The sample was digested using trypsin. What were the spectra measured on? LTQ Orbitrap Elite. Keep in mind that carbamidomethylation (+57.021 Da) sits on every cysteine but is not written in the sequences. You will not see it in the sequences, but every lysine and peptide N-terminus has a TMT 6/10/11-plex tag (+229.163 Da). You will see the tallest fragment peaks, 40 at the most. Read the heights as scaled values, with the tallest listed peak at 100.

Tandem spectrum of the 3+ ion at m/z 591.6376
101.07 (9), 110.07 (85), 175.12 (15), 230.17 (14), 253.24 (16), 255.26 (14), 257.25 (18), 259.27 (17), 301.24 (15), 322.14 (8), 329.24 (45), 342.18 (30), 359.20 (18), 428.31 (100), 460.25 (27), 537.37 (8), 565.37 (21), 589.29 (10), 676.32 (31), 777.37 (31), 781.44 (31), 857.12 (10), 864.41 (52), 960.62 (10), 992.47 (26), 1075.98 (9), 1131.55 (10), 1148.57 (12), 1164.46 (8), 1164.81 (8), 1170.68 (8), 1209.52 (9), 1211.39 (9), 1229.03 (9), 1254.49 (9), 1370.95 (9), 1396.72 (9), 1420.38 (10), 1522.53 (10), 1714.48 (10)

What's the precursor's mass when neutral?
First m/z − 1.00728, then × 3: 1771.891 Da.

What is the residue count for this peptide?
14 residues long.

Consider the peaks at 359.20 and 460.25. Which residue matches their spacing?
The separation is 101.05, consistent with threonine (T) at residue mass 101.05.

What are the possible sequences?
- VVHTDQSTSETPSR (prob. 99%)

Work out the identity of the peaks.
imm. Q (101.07), imm. H (110.07), y1+ (175.12), cleaved tag (230.17), a1+ (301.24), b1+ (329.24), y3-NH3+ (342.18), y3+ (359.20), b2+ (428.31), y4+ (460.25), a3+ (537.37), b3+ (565.37), y5+ (589.29), y6+ (676.32), y7+ (777.37), b5+ (781.44), y8+ (864.41), y9+ (992.47)